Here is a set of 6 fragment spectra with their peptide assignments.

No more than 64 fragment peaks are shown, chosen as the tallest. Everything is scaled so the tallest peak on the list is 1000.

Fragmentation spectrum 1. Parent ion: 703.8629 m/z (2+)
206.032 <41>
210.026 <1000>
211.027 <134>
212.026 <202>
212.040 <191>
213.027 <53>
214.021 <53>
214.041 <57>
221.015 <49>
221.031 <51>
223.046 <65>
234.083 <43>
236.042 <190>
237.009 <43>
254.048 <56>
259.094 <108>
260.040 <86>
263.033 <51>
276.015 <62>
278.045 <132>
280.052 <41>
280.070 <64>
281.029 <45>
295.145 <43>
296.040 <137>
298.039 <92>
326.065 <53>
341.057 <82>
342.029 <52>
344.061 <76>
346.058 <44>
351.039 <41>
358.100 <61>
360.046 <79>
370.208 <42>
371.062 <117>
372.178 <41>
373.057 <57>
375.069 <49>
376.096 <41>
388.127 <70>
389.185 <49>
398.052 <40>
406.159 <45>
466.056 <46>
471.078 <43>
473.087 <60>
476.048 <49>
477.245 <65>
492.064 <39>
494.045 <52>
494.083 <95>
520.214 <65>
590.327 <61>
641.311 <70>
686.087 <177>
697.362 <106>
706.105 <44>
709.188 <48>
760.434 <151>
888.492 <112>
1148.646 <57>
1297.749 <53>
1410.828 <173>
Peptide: EEFLQGLLQSSR - 90%
Backbone bonds with an ion: 6 of 11
Taxon: Saccharomyces cerevisiae
Measured neutral mass: 1405.711 Da
Interpreted peaks:
760.43  y7
888.49  y8
259.09  b2
477.25  y4
590.33  y5
1148.65  y10
406.16  b3

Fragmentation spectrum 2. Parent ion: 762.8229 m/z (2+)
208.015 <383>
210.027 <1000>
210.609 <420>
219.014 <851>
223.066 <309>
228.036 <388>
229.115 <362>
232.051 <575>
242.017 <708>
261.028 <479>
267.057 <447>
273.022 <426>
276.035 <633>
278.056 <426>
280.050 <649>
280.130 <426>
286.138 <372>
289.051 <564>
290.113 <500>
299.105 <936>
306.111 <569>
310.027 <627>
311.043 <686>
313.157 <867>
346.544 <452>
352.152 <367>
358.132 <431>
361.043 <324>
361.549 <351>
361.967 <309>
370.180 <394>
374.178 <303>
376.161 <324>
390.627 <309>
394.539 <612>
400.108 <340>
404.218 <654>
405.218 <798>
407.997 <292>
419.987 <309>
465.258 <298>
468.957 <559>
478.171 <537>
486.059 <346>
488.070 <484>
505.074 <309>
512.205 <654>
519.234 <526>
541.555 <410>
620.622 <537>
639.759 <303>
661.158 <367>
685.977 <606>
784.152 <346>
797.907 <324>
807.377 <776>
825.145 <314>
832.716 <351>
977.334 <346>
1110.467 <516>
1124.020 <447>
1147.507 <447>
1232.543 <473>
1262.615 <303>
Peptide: VEGEDVEM[Oxidation]TDEGAK - 90%
Backbone bonds with an ion: 5 of 13
Taxon: Saccharomyces cerevisiae
Measured neutral mass: 1523.631 Da
Interpreted peaks:
404.22  y4
512.21  b5-18
519.23  y5
1110.47  y10
286.14  b3
229.12  b2
639.76  y12-18^2

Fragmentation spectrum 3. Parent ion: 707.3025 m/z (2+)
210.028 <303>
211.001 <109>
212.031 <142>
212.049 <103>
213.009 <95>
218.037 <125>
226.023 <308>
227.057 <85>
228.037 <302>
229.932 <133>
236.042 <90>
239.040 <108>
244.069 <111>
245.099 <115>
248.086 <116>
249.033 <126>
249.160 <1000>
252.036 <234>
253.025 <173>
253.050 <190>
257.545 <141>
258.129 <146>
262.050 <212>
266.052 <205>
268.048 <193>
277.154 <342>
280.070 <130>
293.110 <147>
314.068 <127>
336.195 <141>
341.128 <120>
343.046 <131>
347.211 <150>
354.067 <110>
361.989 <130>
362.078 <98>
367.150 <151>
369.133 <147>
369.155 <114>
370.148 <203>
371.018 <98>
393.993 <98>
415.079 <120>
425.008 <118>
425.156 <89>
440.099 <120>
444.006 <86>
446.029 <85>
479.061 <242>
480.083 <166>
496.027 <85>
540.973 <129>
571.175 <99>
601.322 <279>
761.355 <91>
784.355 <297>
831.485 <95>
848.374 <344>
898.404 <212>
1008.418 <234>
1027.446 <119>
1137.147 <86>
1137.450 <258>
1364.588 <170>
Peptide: LYEC[Carbamidomethyl]SC[Carbamidomethyl]PEIDK - 99%
Backbone bonds with an ion: 5 of 10
Taxon: Saccharomyces cerevisiae
Measured neutral mass: 1412.590 Da
Interpreted peaks:
249.16  a2
848.37  y7
277.15  b2
601.32  y5
1137.45  y9
1008.42  y8
761.36  y6

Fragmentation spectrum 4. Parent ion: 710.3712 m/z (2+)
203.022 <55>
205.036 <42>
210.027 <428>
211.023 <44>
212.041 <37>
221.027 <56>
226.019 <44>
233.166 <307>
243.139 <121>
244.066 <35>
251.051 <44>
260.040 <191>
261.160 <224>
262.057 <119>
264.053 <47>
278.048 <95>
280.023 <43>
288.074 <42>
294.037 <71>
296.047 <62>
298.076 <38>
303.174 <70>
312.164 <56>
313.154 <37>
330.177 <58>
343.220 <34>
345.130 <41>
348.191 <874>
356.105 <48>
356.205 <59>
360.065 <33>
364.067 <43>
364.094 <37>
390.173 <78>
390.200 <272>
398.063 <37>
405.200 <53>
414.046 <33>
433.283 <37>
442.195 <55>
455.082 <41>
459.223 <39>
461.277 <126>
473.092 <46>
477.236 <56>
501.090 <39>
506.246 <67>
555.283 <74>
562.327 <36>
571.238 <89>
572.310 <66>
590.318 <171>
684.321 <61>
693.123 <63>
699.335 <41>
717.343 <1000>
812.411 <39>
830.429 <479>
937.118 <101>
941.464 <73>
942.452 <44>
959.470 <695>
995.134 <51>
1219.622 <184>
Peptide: SLFIELPNTEEK - 99%
Backbone bonds with an ion: 7 of 11
Taxon: Saccharomyces cerevisiae
Measured neutral mass: 1418.728 Da
Interpreted peaks:
717.34  y6
348.19  b3
959.47  y8
830.43  y7
233.17  internal LF-28
390.20  internal FIE
261.16  internal LF
1219.62  y10
590.32  b5
461.28  b4
571.24  internal PNTEE
941.46  y8-18
506.25  y4
572.31  b5-18
442.20  internal PNTE
405.20  y3
699.34  y6-18
812.41  y7-18
433.28  a4
562.33  a5

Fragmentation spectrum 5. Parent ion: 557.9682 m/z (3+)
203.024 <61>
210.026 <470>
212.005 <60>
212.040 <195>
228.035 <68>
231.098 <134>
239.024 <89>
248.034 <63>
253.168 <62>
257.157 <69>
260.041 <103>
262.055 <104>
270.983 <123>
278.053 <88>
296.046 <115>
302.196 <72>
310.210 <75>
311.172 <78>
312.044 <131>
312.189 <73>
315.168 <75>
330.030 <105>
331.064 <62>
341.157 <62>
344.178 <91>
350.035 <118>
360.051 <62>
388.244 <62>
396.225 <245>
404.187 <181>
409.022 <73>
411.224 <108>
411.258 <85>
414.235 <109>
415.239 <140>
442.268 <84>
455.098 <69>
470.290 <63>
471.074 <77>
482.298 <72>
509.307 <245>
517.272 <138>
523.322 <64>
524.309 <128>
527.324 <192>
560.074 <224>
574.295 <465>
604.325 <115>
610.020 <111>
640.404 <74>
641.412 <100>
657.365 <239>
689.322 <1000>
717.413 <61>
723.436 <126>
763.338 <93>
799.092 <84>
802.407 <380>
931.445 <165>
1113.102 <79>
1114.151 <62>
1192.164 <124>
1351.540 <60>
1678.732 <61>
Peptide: VVNTLLTELDGLNDR - 99%
Backbone bonds with an ion: 9 of 14
Taxon: Saccharomyces cerevisiae
Measured neutral mass: 1670.883 Da
Interpreted peaks:
689.32  y6
574.30  y5
802.41  y7
509.31  b5-18
396.23  b4-18
527.32  b5
404.19  y3
931.45  y8
517.27  y4
723.44  b7-18
414.24  b4
442.27  internal NTLL
315.17  internal VNT
640.40  b6

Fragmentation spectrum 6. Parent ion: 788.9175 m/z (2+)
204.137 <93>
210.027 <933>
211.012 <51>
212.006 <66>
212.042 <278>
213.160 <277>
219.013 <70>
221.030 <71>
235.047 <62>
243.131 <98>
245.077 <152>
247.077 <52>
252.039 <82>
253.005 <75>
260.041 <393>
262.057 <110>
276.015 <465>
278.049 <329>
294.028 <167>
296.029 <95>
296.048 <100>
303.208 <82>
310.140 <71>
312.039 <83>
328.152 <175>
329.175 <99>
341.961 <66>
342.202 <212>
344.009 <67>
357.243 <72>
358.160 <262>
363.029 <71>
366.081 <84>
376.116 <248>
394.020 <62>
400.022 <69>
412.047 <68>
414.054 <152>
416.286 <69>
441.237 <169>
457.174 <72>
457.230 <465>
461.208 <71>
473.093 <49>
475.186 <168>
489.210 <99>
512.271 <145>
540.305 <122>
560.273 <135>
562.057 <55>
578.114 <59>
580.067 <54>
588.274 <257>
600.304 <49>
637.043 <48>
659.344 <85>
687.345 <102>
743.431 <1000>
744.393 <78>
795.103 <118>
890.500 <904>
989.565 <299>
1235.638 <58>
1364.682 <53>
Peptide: VLEDMVFPTEIVGK - 99%
Backbone bonds with an ion: 9 of 13
Taxon: Saccharomyces cerevisiae
Measured neutral mass: 1575.820 Da
Interpreted peaks:
743.43  y7
890.50  y8
457.23  b4
989.57  y9
213.16  b2
358.16  internal LED
588.27  b5
376.12  internal EDM
342.20  b3
328.15  internal PTE
441.24  internal PTEI
475.19  internal EDMV
560.27  a5
540.31  internal PTEIV
687.35  b6
204.14  y2
659.34  a6
303.21  y3
310.14  internal PTE-18
416.29  y4
1235.64  y11
1364.68  y12

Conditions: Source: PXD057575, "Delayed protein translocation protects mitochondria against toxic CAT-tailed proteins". Organism: Saccharomyces cerevisiae. Proteins were digested with trypsin. These spectra were measured on impact II. Charge deconvolution was applied to those fragments whose charge was readable.